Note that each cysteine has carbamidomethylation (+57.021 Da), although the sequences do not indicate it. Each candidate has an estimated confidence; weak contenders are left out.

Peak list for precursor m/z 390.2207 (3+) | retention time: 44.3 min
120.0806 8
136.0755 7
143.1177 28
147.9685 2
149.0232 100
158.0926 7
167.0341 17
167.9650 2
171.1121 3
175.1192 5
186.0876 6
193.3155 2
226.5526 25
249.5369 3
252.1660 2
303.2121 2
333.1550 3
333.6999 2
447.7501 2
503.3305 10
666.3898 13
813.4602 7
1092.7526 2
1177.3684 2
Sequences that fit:
* GLNAFYSIKR (confidence 99%)
Modified residues: none
Mass error: +0.2 ppm
Explained intensity: 38%
Cleavages seen: 6 of 9
Measured neutral mass: 1167.640 Da
Residues whose order the peaks leave open: G1-L2, N3-A4, S7-I8
Fragment annotation: {"a2": 143.1177, "y5": 666.3898, "y4": 503.3305, "imm. F": 120.0806, "y1-NH3": 158.0926, "imm. Y": 136.0755, "y6": 813.4602, "y1": 175.1192, "b2": 171.1121, "internal-NAF": 333.1550, "y2": 303.2121, "y4 2+": 252.1660, "y5 2+": 333.6999}

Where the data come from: The study asks which enzymes the thermophilic anaerobic bacterium Fervidobacterium sp. 21710 uses to degrade chicken feather keratin. Cells were grown with feather or glucose as sole carbon source, and both the cellular proteome and the exoproteome were analysed by label-free shotgun proteomics and compared between feather and glucose cultures. The sample: organism: Fervidobacterium sp; strain: DSM 21710; genome: CP126500. Digestion protease: trypsin. These spectra were measured on Orbitrap Exploris 480.